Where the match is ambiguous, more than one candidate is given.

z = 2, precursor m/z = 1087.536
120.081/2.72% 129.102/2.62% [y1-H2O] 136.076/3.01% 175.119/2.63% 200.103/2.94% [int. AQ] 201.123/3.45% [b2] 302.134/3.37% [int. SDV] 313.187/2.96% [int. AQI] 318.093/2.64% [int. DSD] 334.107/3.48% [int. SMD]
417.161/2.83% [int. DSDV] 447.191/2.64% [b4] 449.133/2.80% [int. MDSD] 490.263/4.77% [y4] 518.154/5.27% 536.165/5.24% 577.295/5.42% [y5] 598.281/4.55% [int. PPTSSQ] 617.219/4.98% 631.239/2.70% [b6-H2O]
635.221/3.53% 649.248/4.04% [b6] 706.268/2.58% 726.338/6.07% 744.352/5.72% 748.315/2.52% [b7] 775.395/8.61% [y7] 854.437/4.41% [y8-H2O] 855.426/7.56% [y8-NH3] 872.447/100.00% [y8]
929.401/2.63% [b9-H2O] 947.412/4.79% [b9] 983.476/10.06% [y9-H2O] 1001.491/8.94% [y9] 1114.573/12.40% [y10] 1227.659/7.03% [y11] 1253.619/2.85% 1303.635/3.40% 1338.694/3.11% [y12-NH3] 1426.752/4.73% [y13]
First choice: ISMDSDVAQIIEPPTSSQQK
Est. probability: 0.99
Other possibilities: -
Intensity explained: 83%
Cleavages seen: 11 of 19
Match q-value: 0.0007

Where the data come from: The study covers Spodoptera frugiperda and Trichoplusia ni. The digesting enzyme was trypsin. Multiply charged fragments may be listed at their singly charged m/z, since the data were charge-deconvoluted.